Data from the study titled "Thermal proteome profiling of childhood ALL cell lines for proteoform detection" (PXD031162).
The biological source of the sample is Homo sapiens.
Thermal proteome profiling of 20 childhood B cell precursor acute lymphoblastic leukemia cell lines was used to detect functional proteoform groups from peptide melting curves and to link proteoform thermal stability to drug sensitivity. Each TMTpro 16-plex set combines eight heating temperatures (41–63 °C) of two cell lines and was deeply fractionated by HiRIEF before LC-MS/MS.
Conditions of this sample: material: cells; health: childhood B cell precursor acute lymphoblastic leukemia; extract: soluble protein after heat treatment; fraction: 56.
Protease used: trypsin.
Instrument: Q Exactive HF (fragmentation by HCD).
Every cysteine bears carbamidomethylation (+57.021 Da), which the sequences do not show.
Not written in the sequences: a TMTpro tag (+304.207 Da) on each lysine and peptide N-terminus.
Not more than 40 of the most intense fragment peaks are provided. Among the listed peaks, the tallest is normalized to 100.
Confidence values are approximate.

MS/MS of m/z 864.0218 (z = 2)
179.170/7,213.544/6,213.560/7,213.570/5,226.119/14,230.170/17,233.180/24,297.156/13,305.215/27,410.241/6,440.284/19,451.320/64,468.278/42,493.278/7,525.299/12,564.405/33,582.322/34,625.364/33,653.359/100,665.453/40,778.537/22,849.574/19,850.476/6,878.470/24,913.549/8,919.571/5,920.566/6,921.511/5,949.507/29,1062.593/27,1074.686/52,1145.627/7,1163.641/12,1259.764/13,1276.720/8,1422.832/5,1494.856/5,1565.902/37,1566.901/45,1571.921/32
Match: YGGAPQALTLK
Certainty: 99%
Mods: only the fixed ones | Chemical formula: C67[13C]14H133N15[15N]4O21 | Source protein: AP-2 complex subunit alpha-1 (AP2A1, O95782) | Location: 846-856 | Protein's organism: Homo sapiens | Precursor neutral mass: 1726.029 Da
Fragment ions: {"226.12": "internal-PQ", "297.16": "internal-APQ", "305.22": "intact tag", "410.24": "internal-PQAL", "440.28": "a1", "451.32": "y1", "468.28": "b1", "525.30": "b2", "564.41": "y2", "582.32": "b3", "625.36": "a4", "653.36": "b4", "665.45": "y3", "778.54": "y4", "849.57": "y5", "850.48": "a6", "878.47": "b6", "921.51": "a7", "949.51": "b7", "1062.59": "b8", "1074.69": "y7", "1145.63": "b9-H2O", "1163.64": "b9", "1259.76": "y10", "1276.72": "b10"}